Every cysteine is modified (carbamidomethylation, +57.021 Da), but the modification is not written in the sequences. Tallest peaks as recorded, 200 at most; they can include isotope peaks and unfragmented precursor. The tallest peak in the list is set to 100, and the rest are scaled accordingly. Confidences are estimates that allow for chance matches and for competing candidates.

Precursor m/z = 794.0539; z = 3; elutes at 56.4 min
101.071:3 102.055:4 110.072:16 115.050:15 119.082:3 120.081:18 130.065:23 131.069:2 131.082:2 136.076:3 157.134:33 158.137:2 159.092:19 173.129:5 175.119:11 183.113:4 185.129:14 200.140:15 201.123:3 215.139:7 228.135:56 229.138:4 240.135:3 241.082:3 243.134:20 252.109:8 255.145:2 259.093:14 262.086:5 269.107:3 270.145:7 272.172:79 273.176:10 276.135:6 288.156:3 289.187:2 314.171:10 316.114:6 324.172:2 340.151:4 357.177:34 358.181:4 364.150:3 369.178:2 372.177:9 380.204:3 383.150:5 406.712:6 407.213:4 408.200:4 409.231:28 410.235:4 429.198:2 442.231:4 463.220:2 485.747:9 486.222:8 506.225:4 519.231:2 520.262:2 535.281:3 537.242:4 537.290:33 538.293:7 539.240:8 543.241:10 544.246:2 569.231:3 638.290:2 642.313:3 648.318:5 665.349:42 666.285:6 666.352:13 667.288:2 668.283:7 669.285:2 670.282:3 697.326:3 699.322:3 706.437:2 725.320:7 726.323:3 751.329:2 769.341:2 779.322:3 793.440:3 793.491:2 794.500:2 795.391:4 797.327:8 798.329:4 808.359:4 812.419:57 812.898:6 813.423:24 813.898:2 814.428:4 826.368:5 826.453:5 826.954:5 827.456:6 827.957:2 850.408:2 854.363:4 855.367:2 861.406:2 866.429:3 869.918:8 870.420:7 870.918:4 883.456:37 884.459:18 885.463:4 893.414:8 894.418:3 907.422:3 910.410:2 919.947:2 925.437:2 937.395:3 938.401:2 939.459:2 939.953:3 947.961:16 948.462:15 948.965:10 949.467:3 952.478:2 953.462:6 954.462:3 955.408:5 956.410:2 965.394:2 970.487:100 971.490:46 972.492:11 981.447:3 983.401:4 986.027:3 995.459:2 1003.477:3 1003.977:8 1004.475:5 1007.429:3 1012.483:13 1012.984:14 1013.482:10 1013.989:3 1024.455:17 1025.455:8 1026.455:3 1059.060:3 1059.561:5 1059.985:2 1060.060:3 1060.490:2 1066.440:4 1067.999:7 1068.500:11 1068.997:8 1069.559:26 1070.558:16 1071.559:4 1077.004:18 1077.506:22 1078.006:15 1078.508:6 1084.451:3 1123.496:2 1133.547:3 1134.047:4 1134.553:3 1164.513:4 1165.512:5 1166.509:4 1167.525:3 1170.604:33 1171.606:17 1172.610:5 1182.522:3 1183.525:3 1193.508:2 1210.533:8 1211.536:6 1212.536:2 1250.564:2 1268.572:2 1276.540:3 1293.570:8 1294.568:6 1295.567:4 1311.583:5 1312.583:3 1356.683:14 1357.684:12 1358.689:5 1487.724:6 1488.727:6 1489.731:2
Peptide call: [+43.0058]-AIEEGVNHMWTVSAFQQHPR (confidence 99%)
Modified residues: carbamylation on the N-terminus | Chemical formula: C104H154N32O31S | Calculated mass: 2379.1178 Da | Precursor mass error: +9.2 ppm | Cleavages seen: 19 of 19 | Stretches of unproven order: none
Peak labels: 175.119: y1 | 272.172: y2 | 409.231: y3 | 537.290: y4 | 665.349: y5 | 812.419: y6 | 406.712: y6 2+ | 883.456: y7 | 442.231: y7 2+ | 970.487: y8 | 485.747: y8 2+ | 1069.559: y9 | 535.281: y9 2+ | 1170.604: y10 | 1356.683: y11 | 1487.724: y12 | 812.898: y13 2+ | 869.918: y14 2+ | 947.961: y16 2+ | 1012.483: y17 2+ | 1077.004: y18 2+ | 1133.547: y19 2+ | 115.050: b1 | 228.135: b2 | 357.177: b3 | 486.222: b4 | 543.241: b5 | 642.313: b6 | 893.414: b8 | 1024.455: b9 | 1210.533: b10 | 1311.583: b11 | 255.145: y2-NH3 | 520.262: y4-NH3 | 648.318: y5-NH3 | 866.429: y7-NH3 | 952.478: y8-H2O | 953.462: y8-NH3 | 861.406: y14-NH3 2+ | 1003.477: y17-H2O 2+ | 1003.977: y17-NH3 2+ | 1067.999: y18-H2O 2+ | 1068.500: y18-NH3 2+ | 1007.429: b9-NH3 | 1193.508: b10-NH3 | 1293.570: b11-H2O | 200.140: a2 | 173.129: int. TV-CO | 183.113: int. TV-H2O | 201.123: int. TV | 215.139: int. IE-CO | 241.082: int. EE-H2O | 243.134: int. IE | 252.109: int. NH | 259.093: int. EE | 269.107: int. HM | 270.145: int. TVS-H2O | 276.135: int. FQ | 288.156: int. TVS | 316.114: int. EEG | 372.177: int. IEE | 383.150: int. NHM | 408.200: int. GVNH | 429.198: int. IEEG | 569.231: int. NHMW | 101.071: imm(Q) | 102.055: imm(E) | 110.072: imm(H) | 120.081: imm(F) | 159.092: imm(W) | 229.138: b2 13C | 273.176: y2 13C | 358.181: b3 13C | 407.213: y6 2+ 13C | 410.235: y3 13C | 538.293: y4 13C | 544.246: b5 13C | 666.352: y5 13C | 813.423: y6 13C | 814.428: y6 13C2 | 870.420: y14 2+ 13C | 870.918: y14 2+ 13C2 | 884.459: y7 13C | 885.463: y7 13C2 | 894.418: b8 13C | 948.462: y16 2+ 13C | 948.965: y16 2+ 13C2 | 949.467: y16 2+ 13C3 | 954.462: y8-NH3 13C | 971.490: y8 13C | 972.492: y8 13C2 | 1004.475: y17-NH3 2+ 13C | 1012.984: y17 2+ 13C | 1013.482: y17 2+ 13C2 | 1013.989: y17 2+ 13C3 | 1025.455: b9 13C | 1026.455: b9 13C2 | 1068.997: y18-NH3 2+ 13C | 1070.558: y9 13C | 1071.559: y9 13C2 | 1077.506: y18 2+ 13C | 1078.006: y18 2+ 13C2 | 1078.508: y18 2+ 13C3 | 1134.047: y19 2+ 13C | 1134.553: y19 2+ 13C2 | 1171.606: y10 13C | 1172.610: y10 13C2 | 1211.536: b10 13C | 1212.536: b10 13C2 | 1294.568: b11-H2O 13C | 1295.567: b11-H2O 13C2 | 1312.583: b11 13C | 1357.684: y11 13C | 1358.689: y11 13C2 | 1488.727: y12 13C | 1489.731: y12 13C2

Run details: The sample derives from Homo sapiens. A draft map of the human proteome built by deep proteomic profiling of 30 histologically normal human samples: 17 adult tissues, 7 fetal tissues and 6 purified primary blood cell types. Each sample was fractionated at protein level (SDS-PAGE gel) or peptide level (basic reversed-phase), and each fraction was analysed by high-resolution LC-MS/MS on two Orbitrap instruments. The sample: clinical group: histologically normal; time: adult; material: CD4+ T cells; extract: basic reversed-phase peptide fractionation; method: basic reversed-phase fractionation, LTQ Orbitrap Velos; fraction: 16. enzyme=trypsin. How were the ions fragmented? By HCD.